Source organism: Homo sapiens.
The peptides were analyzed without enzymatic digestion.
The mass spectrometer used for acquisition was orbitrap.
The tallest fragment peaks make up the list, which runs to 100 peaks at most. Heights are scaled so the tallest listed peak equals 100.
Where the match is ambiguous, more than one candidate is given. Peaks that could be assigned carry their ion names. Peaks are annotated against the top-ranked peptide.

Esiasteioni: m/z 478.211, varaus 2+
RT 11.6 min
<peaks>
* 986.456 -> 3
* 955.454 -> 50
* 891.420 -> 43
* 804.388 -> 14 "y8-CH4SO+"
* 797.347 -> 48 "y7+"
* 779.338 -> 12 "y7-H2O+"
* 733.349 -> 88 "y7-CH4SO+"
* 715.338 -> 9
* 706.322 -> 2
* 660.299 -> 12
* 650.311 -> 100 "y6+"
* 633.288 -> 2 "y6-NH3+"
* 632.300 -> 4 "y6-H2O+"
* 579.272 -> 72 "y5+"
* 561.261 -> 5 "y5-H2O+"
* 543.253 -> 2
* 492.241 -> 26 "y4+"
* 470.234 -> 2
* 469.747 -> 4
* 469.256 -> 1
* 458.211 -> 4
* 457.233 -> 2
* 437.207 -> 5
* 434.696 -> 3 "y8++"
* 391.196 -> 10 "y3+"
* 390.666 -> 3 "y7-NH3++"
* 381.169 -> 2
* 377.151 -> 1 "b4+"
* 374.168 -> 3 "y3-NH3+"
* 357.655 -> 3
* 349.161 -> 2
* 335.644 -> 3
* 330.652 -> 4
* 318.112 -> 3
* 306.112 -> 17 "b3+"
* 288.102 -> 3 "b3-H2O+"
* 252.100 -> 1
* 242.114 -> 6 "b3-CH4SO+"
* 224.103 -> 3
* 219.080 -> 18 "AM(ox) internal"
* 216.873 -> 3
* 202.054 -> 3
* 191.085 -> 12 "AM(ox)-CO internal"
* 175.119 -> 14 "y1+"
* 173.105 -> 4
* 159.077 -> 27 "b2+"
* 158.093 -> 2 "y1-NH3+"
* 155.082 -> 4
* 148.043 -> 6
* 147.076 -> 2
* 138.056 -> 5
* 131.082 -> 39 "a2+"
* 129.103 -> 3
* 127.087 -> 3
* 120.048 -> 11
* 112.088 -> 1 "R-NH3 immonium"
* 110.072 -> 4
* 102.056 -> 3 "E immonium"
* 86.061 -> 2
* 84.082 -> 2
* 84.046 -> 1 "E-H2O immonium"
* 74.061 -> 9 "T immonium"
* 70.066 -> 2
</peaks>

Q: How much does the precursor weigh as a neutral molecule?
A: The m/z less the proton mass (1.00728), all multiplied by 2, is 954.407 Da.

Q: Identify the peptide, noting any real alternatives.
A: SAM(ox)ASTSER
Confidence in the match: 0.99

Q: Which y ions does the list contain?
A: y1, y3, y4, y5, y6, y7 and y8.